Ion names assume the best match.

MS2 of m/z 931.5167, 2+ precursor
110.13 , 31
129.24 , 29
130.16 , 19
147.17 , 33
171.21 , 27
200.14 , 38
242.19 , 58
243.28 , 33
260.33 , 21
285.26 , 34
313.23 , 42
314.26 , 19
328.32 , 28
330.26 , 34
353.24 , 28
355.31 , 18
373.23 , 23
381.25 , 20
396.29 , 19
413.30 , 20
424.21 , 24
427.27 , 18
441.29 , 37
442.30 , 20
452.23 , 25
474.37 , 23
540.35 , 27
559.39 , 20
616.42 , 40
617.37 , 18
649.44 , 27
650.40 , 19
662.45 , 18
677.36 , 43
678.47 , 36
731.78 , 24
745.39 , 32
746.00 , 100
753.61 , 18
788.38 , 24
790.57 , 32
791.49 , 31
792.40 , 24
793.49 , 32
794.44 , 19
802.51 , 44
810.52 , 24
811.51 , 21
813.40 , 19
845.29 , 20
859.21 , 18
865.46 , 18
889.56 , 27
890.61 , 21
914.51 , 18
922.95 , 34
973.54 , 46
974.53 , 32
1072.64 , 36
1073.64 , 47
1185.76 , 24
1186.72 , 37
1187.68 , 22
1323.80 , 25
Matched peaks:
147.17	y1 +K
260.33	y2 +L
373.23	y3 +L
559.39	y5 +GE
616.42	y6 +G
753.61	y7 +H
810.52	y8 +G
973.54	y9 +Y
1072.64	y10 +V
1185.76	y11 +L
171.21	b2 +LG
242.19	b3 +A
313.23	b4 +A
441.29	b5 +Q
540.35	b6 +V
677.36	b7 +H
790.57	b8 +L
889.56	b9 +V
745.39	b15++
129.24	y1-H2O
355.31	y3-H2O
424.21	b5-NH3
285.26	a4
413.30	a5
649.44	a7
110.13	H immonium
617.37	y6 M+1
974.53	y9 M+1
Matches:
- LGAAQVHLVYGHGGELLK - confident, 99%
Modifications: none | Calculated monoisotopic mass: 1861.0210 Da | Error: -1.2 ppm | Cleavages seen: 15 of 17 | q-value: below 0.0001 | Order not fixed by the main ion series: L1-G2, G14-E15

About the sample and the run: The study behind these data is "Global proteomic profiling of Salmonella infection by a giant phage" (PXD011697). Conditions of this sample: organism: Salmonella enterica serovar Typhimurium; material: cells; medium: M9CA medium with glucose. enzyme=trypsin. Data acquired on Orbitrap Fusion Lumos. MS2 resolution: low (0.5 m/z tolerance).